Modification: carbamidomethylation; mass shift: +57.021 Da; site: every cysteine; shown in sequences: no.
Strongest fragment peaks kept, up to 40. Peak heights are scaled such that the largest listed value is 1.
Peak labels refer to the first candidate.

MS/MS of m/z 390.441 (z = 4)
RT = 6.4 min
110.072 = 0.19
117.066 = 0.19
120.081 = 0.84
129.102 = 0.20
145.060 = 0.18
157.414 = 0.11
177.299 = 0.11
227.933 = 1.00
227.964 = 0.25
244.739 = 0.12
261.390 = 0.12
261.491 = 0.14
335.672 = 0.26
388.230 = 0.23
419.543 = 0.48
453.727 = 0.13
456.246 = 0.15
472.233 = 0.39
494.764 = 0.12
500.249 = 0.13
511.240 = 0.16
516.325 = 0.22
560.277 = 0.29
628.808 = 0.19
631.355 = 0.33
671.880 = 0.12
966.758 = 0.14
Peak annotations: y3 +NVR at 388.23; y4 +K at 516.33; y5 +D at 631.36; y8²⁺ +NDK at 494.76; y9²⁺ +M at 560.28; y10²⁺ +H at 628.81; y10³⁺ at 419.54; y12³⁺ +GT at 472.23; b2 +GS at 145.06; a2 at 117.07; Imm-H at 110.07
Rank 1: GSGTHMNDKDKNVR (0.99)
Modified residues: none | Cleavages seen: 7 of 13 | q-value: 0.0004 | Source protein: Basigin (Bsg, P18572) | Position in protein: 371-384 | Neutral mass: 1557.735 Da | Order not shown by the fragments: G1-S2, G3-T4, N7-K9, N12-R14

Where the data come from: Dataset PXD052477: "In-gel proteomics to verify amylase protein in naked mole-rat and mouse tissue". Species in the dataset: Mus musculus and Heterocephalus glaber. Experimental condition: extract: in-gel tryptic digest. Proteolysis: trypsin. Mass spectrometer: Orbitrap Exploris 480. Fragmentation method: HCD.